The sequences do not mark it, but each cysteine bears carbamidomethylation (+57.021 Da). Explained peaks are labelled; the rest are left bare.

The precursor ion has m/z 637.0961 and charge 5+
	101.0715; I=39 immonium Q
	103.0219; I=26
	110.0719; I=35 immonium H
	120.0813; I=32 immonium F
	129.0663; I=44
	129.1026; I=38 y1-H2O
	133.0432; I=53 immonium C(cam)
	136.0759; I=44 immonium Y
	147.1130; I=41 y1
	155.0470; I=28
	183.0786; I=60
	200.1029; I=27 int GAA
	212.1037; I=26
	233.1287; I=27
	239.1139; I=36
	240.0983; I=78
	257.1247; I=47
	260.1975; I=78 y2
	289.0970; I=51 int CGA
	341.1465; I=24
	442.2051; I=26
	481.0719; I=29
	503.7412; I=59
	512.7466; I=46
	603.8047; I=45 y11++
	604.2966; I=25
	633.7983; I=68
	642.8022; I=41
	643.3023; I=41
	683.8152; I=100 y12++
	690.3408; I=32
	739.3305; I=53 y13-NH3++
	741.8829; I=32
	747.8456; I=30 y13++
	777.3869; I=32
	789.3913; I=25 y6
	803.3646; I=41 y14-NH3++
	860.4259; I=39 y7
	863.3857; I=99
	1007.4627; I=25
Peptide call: [Acetyl]-M[Oxidation]RKHTGEKPYLCQQCGAAFAHNYDLK - 90%
Modified residues: acetylation on the N-terminus and oxidation on M1
Calculated mass: 3180.4692 Da
Mass error: -7.9 ppm
Matched intensity: 45%
Organism: Homo sapiens
Order taken from the database: M1-Q13, G16-F19, H21-D24

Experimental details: The sample comes from Homo sapiens. Sample conditions: strain: U2OS; material: cells; method: Q Exactive HF. MS2 fragmentation method: HCD.